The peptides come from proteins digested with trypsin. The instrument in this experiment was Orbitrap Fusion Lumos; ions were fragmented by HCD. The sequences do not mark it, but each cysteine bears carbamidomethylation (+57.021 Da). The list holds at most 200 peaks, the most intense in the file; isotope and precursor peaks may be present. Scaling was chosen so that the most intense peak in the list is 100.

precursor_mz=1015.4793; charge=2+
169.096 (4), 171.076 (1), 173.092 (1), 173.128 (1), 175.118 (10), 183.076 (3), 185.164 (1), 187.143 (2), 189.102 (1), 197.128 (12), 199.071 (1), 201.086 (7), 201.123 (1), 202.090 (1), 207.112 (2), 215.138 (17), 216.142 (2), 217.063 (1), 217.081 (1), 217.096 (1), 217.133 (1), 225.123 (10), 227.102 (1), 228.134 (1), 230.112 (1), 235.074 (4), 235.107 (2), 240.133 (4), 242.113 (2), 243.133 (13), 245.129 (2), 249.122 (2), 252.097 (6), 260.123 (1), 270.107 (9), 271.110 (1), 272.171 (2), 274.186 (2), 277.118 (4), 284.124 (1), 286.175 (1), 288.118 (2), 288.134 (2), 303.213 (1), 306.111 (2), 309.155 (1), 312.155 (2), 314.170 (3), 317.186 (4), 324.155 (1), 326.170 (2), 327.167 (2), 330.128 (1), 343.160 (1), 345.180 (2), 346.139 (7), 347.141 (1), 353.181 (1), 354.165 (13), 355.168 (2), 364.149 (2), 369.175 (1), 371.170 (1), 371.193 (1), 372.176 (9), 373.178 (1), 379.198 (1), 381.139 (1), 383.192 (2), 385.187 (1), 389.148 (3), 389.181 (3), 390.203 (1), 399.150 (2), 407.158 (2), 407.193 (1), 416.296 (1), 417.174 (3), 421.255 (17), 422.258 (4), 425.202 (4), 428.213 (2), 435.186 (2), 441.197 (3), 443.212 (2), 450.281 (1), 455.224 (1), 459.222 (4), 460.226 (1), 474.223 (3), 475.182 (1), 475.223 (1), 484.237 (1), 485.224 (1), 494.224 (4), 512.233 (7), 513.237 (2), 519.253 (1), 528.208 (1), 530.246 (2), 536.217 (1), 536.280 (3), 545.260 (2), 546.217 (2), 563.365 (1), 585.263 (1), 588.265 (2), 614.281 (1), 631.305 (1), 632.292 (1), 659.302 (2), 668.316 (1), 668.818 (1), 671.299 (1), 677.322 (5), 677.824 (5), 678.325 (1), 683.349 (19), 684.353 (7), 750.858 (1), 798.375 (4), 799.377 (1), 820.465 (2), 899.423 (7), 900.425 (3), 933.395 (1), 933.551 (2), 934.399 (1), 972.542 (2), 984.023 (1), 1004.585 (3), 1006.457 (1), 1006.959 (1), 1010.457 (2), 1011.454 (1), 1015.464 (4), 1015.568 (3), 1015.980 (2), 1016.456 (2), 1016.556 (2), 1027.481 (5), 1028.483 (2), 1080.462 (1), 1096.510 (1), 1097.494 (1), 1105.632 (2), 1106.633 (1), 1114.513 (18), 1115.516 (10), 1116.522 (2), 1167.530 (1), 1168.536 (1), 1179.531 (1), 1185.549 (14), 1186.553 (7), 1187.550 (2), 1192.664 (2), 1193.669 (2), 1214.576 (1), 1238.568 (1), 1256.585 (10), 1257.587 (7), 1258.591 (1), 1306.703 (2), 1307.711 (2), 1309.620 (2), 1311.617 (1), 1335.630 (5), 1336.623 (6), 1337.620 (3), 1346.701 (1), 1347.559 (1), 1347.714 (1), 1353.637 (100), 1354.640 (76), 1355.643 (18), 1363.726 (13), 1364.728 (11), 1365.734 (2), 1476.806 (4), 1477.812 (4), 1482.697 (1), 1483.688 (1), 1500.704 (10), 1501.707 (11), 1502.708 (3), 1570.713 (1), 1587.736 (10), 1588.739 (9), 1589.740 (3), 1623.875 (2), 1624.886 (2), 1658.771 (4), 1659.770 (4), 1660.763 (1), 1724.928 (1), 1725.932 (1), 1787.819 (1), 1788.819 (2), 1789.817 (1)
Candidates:
  EIEASFPAASQTDFDFVR [0.99]
PTMs: none | Mass error: +0.6 ppm | Intensity explained: 72% | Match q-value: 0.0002
Explained peaks: 169.10 is int PA | 173.09 is int EA-CO | 175.12 is y1+ | 183.08 is int EA-H2O | 199.07 is int TD-H2O | 201.09 is int EA | 202.09 is int EA M+1 | 207.11 is int SF-CO | 215.14 is a2+ | 216.14 is a2+ M+1 | 217.08 is int TD | 217.10 is int SF-H2O | 217.13 is int FP-CO | 225.12 is b2-H2O+ | 230.11 is int QT | 235.11 is int SF | 240.13 is int PAA | 243.13 is b2+ | 245.13 is int FP | 270.11 is int EAS-H2O | 271.11 is int EAS-H2O M+1 | 274.19 is y2+ | 288.12 is int EAS | 314.17 is int IEA | 327.17 is int PAAS | 346.14 is int TDF-H2O | 347.14 is int TDF-H2O M+1 | 354.17 is b3-H2O+ | 355.17 is b3-H2O+ M+1 | 364.15 is int TDF | 372.18 is b3+ | 373.18 is b3+ M+1 | 421.26 is y3+ | 422.26 is y3+ M+1 | 425.20 is b4-H2O+ | 435.19 is int EASF | 443.21 is b4+ | 455.22 is int PAASQ | 512.23 is b5-H2O+ | 513.24 is b5-H2O+ M+1 | 519.25 is y4-NH3+ | 530.25 is b5+ | 536.28 is y4+ | 659.30 is b6-H2O+ | 668.32 is y12-H2O++ | 668.82 is y12-H2O++ M+1 | 683.35 is y5+ | 684.35 is y5+ M+1 | 750.86 is y13++ | 798.38 is y6+ | 799.38 is y6+ M+1 | 899.42 is y7+ | 900.43 is y7+ M+1 | 1010.46 is y8-NH3+ | 1011.45 is y8-NH3+ M+1 | 1027.48 is y8+ | 1028.48 is y8+ M+1 | 1096.51 is y9-H2O+ | 1097.49 is y9-NH3+ | 1114.51 is y9+ | 1115.52 is y9+ M+1 | 1116.52 is y9+ M+2 | 1167.53 is y10-H2O+ | 1168.54 is y10-H2O+ M+1 | 1185.55 is y10+ | 1186.55 is y10+ M+1 | 1187.55 is y10+ M+2 | 1238.57 is y11-H2O+ | 1256.59 is y11+ | 1257.59 is y11+ M+1 | 1258.59 is y11+ M+2 | 1335.63 is y12-H2O+ | 1336.62 is y12-NH3+ | 1337.62 is y12-NH3+ M+1 | 1353.64 is y12+ | 1354.64 is y12+ M+1 | 1355.64 is y12+ M+2 | 1482.70 is y13-H2O+ | 1483.69 is y13-H2O+ M+1 | 1500.70 is y13+ | 1501.71 is y13+ M+1 | 1502.71 is y13+ M+2 | 1570.71 is y14-NH3+ | 1587.74 is y14+ | 1588.74 is y14+ M+1 | 1589.74 is y14+ M+2 | 1658.77 is y15+ | 1659.77 is y15+ M+1 | 1660.76 is y15+ M+2 | 1787.82 is y16+ | 1788.82 is y16+ M+1 | 1789.82 is y16+ M+2